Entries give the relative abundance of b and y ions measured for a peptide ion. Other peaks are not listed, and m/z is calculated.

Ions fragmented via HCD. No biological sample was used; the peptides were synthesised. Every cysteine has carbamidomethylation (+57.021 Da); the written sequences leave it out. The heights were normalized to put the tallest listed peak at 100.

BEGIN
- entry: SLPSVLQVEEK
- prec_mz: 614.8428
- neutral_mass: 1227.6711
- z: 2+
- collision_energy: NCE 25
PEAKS
514.785 <100> "y9++"
1028.562 <11> "y9"
201.123 <6> "b2"
745.409 <4> "y6"
844.477 <2> "y7"
931.509 <2> "y8"
632.325 <2> "y5"
466.258 <1> "y8++"
504.266 <1> "y4"
276.155 <1> "y2"
147.113 <1> "y1"
484.277 <1> "b5"
405.198 <1> "y3"
298.176 <1> "b3"
END

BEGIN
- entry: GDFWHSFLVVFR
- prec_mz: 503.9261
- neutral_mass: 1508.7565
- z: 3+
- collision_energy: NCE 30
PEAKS
421.256 <100> "y3"
520.324 <94> "y4"
322.187 <32> "y2"
669.361 <31> "y10++"
502.787 <25> "y8++"
633.408 <23> "y5"
990.447 <22> "b8"
877.363 <15> "b7"
595.827 <14> "y9++"
175.119 <12> "y1"
173.056 <11> "b2"
495.727 <10> "b8++"
260.666 <8> "y4++"
439.185 <8> "b7++"
1004.568 <7> "y8"
1089.515 <6> "b9"
317.208 <5> "y5++"
END

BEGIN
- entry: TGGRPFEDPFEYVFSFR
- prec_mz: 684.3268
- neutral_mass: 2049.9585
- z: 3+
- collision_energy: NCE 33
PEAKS
556.288 <100> "y4"
860.390 <92> "b8"
818.420 <79> "y6"
947.462 <74> "y7"
655.356 <63> "y5"
175.119 <34> "y1"
409.219 <29> "y3"
1233.553 <27> "b11"
479.225 <25> "b9++"
617.280 <24> "b11++"
430.698 <21> "b8++"
745.363 <17> "b7"
1094.531 <16> "y8"
1104.511 <15> "b10"
975.463 <14> "y16++"
372.199 <12> "b4"
552.759 <9> "b10++"
159.076 <7> "b2"
END

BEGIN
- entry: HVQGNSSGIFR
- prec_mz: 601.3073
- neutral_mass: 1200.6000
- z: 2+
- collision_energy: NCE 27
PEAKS
965.480 <100> "y9"
237.135 <56> "b2"
837.421 <25> "y8"
1064.548 <23> "y10"
175.119 <8> "y1"
365.193 <4> "b3"
532.778 <4> "y10++"
880.427 <3> "b9"
780.400 <3> "y7"
579.325 <2> "y5"
666.357 <2> "y6"
END

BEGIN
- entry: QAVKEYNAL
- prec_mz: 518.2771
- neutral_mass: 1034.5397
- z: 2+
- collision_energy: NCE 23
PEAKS
132.102 <100> "y1"
452.730 <87> "b8++"
203.139 <76> "y2"
836.451 <58> "y7"
904.452 <42> "b8"
737.383 <33> "y6"
833.415 <31> "b7"
200.103 <30> "b2"
417.211 <22> "b7++"
299.171 <16> "b3"
907.488 <15> "y8"
719.372 <14> "b6"
317.182 <13> "y3"
609.288 <6> "y5"
480.245 <5> "y4"
556.309 <4> "b5"
418.729 <3> "y7++"
427.266 <2> "b4"
END

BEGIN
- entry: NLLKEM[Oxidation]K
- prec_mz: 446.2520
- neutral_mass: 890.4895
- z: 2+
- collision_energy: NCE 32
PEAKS
664.370 <100> "y5"
551.286 <47> "y4"
228.134 <46> "b2"
294.148 <28> "y2"
423.191 <23> "y3"
389.231 <20> "y6++"
147.113 <14> "y1"
341.218 <12> "b3"
777.454 <12> "y6"
598.356 <9> "b5"
332.689 <8> "y5++"
745.391 <2> "b6"
END

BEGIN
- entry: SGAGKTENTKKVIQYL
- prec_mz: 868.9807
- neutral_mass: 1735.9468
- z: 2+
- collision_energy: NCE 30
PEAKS
721.902 <100> "b14++"
803.433 <89> "b15++"
657.872 <40> "b13++"
1201.654 <38> "b12"
1314.738 <33> "b13"
601.330 <32> "b12++"
295.165 <26> "y2"
132.102 <22> "y1"
974.490 <20> "b10"
216.098 <19> "b3"
1102.585 <19> "b11"
423.224 <18> "y3"
401.214 <17> "b5"
761.435 <15> "y13++"
END

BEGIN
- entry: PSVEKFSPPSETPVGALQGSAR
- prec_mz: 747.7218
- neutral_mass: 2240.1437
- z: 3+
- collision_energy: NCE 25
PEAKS
478.270 <100> "y10++"
955.532 <77> "y10"
759.411 <51> "y8"
643.817 <48> "b12++"
733.884 <26> "y15++"
528.793 <22> "y11++"
775.398 <20> "b7"
1286.626 <18> "b12"
593.293 <17> "b11++"
518.268 <14> "y5"
858.479 <14> "y9"
631.352 <13> "y6"
390.210 <11> "y4"
702.389 <11> "y7"
741.877 <8> "b14++"
1185.579 <8> "b11"
692.343 <7> "b13++"
185.092 <7> "b2"
1056.580 <7> "y11"
770.388 <7> "b15++"
413.203 <5> "b4"
805.907 <5> "b16++"
688.366 <5> "b6"
872.451 <5> "b8"
777.400 <4> "y16++"
685.357 <4> "y14++"
1072.553 <3> "y21++"
926.478 <3> "b18++"
175.119 <3> "y1"
1029.037 <3> "y20++"
485.256 <3> "b9++"
862.449 <3> "b17++"
541.298 <3> "b5"
436.729 <3> "b8++"
914.981 <3> "y18++"
284.160 <2> "b3"
979.503 <2> "y19++"
1272.654 <2> "y13"
333.188 <2> "y3"
429.743 <1> "y9++"
1369.707 <1> "y14"
246.156 <1> "y2"
316.180 <1> "y6++"
END

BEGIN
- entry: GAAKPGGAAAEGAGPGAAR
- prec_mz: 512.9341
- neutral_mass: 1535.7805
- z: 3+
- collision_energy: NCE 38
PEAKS
656.347 <100> "y8"
528.289 <90> "y6"
471.267 <68> "y5"
681.368 <56> "b9"
236.137 <47> "y5++"
610.331 <39> "b8"
374.215 <36> "y4"
599.326 <30> "y7"
752.405 <30> "b10"
785.390 <29> "y9"
175.119 <24> "y1"
482.272 <18> "b6"
264.648 <16> "y6++"
129.066 <14> "b2"
341.188 <9> "b9++"
246.156 <9> "y2"
539.294 <8> "b7"
856.427 <8> "y10"
317.193 <7> "y3"
938.469 <7> "b12"
376.706 <7> "b10++"
300.167 <5> "y7++"
200.103 <5> "b3"
305.669 <4> "b8++"
505.257 <4> "b13++"
441.227 <4> "b11++"
328.198 <3> "b4"
881.448 <3> "b11"
393.199 <3> "y9++"
605.302 <3> "y15++"
END

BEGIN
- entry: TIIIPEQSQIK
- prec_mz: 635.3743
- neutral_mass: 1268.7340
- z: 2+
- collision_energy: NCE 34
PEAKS
215.139 <100> "b2"
829.441 <94> "y7"
328.223 <55> "b3"
415.224 <26> "y7++"
942.525 <18> "y8"
1055.609 <14> "y9"
147.113 <10> "y1"
475.287 <8> "y4"
603.346 <7> "y5"
732.389 <5> "y6"
441.307 <3> "b4"
388.255 <3> "y3"
260.197 <2> "y2"
471.766 <2> "y8++"
END